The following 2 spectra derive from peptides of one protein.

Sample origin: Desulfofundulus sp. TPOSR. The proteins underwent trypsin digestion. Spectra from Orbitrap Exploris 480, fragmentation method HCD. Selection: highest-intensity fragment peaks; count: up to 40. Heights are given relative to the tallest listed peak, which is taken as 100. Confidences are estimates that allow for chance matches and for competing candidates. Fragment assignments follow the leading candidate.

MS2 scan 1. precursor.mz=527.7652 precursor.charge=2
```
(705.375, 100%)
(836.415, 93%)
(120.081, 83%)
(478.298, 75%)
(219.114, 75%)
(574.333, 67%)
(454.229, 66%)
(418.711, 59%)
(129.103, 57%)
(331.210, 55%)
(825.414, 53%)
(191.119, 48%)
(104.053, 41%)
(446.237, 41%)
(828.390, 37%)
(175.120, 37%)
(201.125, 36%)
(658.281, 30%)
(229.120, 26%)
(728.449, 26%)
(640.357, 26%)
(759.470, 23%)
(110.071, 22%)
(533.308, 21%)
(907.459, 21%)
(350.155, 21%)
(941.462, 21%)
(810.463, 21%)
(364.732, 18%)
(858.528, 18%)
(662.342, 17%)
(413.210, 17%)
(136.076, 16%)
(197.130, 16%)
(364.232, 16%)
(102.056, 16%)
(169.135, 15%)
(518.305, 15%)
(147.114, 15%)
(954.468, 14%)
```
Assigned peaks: y6 at 705.375 | y7 at 836.415 | imm F at 120.081 | b2 at 219.114 | y5 at 574.333 | y8^2+ at 454.229 | y7^2+ at 418.711 | y3 at 331.210 | a2 at 191.119 | imm M at 104.053 | y4 at 446.237 | y1 at 175.120 | y8 at 907.459 | b3 at 350.155
Candidate peptides:
- FAMMKDGVR (confident, 99%)

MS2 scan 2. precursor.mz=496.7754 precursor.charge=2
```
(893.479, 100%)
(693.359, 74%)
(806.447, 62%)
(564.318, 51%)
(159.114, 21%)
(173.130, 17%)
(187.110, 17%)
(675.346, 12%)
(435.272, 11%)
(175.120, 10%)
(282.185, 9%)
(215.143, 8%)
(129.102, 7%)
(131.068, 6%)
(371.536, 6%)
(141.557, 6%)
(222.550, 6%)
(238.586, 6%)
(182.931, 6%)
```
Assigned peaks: y7 at 893.479 | y5 at 693.359 | y6 at 806.447 | y4 at 564.318 | a2 at 159.114 | b2 at 187.110 | y5-H2O at 675.346 | y3 at 435.272 | y1 at 175.120 | b3-H2O at 282.185
Candidate peptides:
- VSLEELFR (confident, 99%)

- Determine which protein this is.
  D-3-phosphoglycerate dehydrogenase (SAMN02745219_03140, A0A1M6LFM6, Desulfofundulus thermosubterraneus).

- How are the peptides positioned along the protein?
  VSLEELFR (187-194), FAMMKDGVR (218-226).

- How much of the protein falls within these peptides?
  3% coverage, from 17 of 527 residues.